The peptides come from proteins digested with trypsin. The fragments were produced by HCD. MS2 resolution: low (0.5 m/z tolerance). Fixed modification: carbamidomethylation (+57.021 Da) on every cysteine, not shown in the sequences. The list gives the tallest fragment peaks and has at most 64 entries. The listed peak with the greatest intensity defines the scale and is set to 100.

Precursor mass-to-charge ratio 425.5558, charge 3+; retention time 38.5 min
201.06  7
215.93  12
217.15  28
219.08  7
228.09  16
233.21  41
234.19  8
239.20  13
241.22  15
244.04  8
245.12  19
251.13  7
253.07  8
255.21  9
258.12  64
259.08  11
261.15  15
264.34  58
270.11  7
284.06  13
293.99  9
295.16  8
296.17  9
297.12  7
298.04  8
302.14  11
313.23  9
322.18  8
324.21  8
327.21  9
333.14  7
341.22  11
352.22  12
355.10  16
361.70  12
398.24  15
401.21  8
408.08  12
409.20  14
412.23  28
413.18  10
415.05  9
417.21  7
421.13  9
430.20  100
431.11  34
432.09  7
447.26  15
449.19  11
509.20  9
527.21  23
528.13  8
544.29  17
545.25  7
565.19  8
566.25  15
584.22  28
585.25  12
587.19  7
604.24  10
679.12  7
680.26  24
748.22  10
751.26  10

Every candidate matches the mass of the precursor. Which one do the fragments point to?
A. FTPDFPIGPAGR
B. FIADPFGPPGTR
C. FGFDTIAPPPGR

B fits best. Matched fragment ions of the b and y series: 2 for A, 11 for B and 2 for C.

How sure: 99%
Identified fragments:
233.21,a2
258.12,y2-18
261.15,b2
264.34,y5^2
333.14,y3
412.23,y4-18
430.20,y4
431.11,y4 M+1
447.26,b4
527.21,y5
528.13,y5 M+1
544.29,b5
545.25,b5 M+1
584.22,y6
585.25,y6 M+1